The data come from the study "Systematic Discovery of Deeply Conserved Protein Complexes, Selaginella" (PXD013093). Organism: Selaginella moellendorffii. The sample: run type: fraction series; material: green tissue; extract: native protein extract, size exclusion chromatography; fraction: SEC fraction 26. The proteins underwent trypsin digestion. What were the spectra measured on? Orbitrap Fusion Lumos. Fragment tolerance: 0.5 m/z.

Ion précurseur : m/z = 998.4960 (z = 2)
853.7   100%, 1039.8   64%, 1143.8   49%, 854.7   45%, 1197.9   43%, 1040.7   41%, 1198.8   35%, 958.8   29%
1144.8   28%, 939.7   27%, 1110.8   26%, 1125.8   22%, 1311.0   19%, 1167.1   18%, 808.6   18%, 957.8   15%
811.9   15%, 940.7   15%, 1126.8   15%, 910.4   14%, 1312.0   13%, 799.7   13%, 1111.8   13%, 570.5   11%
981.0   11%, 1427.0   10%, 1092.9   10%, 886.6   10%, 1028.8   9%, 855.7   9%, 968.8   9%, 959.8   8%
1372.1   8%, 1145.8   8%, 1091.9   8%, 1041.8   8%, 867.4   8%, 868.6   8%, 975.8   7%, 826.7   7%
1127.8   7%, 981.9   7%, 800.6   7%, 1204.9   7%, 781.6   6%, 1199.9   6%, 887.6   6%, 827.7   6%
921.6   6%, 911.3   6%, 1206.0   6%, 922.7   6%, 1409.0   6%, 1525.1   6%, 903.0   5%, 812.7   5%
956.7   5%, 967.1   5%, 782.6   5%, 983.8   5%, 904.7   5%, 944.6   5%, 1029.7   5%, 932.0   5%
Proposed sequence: DQEVTLLSAWPSVFTM[Oxidation]R
Probability correct: 99%
Mods: oxidation on M16; Molecular formula: C89H138N22O28S; Intensity explained: 66%; Bonds covered: 7 of 16; Measured neutral mass: 1994.977 Da; Order not shown by the fragments: D1-V4, T5-L6, P11-V13, F14-R17
Fragment annotation:
- 570.5: y4
- 853.7: y7
- 1039.8: y8
- 1110.8: y9
- 1197.9: y10
- 1311.0: y11
- 1525.1: y13
- 799.7: b7
- 886.6: b8
- 957.8: b9
- 1143.8: b10
- 1427.0: b13
- 781.6: b7-18
- 939.7: b9-18
- 1125.8: b10-18
- 1409.0: b13-18
- 800.6: b7 isotope
- 854.7: y7 isotope
- 887.6: b8 isotope
- 1040.7: y8 isotope
- 1111.8: y9 isotope
- 1126.8: b10-18 isotope
- 1144.8: b10 isotope
- 1198.8: y10 isotope
- 1312.0: y11 isotope